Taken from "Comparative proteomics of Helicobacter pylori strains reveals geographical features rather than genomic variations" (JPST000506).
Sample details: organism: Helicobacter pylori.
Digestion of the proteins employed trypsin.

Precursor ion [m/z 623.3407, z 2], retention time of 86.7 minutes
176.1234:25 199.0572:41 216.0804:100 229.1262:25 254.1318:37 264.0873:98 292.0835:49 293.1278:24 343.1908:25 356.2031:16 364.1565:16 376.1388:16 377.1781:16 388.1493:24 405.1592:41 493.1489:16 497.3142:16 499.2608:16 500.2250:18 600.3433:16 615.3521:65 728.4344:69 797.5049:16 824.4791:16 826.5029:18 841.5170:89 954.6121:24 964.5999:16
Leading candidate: C[+57.0215]MILLNRPTK
Confidence: 0.90
Competing matches: -
Error: -5.2 ppm | Neutral mass: 1244.667 Da
Matched peaks: 841.5170 y7; 728.4344 y6; 615.3521 y5; 405.1592 b3; 497.3142 int LLNR